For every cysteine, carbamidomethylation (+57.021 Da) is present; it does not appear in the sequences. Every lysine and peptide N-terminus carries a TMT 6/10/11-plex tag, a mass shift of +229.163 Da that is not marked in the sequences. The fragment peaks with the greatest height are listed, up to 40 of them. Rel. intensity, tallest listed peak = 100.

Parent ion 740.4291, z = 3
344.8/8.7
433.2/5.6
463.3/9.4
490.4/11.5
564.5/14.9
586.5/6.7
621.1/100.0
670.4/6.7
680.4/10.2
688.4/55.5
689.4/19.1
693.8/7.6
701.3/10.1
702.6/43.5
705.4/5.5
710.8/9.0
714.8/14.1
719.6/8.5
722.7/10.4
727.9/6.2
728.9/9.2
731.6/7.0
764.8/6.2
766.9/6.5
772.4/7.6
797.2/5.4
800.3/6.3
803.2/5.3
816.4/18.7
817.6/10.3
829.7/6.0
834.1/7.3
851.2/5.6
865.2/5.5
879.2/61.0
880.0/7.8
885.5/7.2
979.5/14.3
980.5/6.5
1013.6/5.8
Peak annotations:
| m/z | ion |
|---|---|
| 344.8 | y5^2 |
| 433.2 | y2 |
| 490.4 | y3 or y7^2 |
| 564.5 | b9^2 |
| 621.1 | b10^2 |
| 670.4 | y5-H2O |
| 688.4 | y5 |
| 689.4 | y5 M+1 |
| 702.6 | b11^2 |
| 816.4 | y6 |
| 817.6 | y6 M+1 |
| 885.5 | b7 |
| 979.5 | y7 |
| 980.5 | y7 M+1 |
| 1013.6 | b8 |
Possible identities:
1. STVAALLQNLYQPTGGK	firm, 99%
Monoisotopic mass: 2218.2727 Da
Precursor mass error: -3.3 ppm
Share of listed intensity explained: 57%
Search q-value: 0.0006
Precursor neutral mass: 2218.265 Da

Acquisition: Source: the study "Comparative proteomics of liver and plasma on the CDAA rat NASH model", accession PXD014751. Sample origin: Rattus norvegicus. Cleaved with trypsin. Run on Orbitrap Fusion Lumos, fragmented with CID. MS2 resolution: low (0.5 m/z tolerance).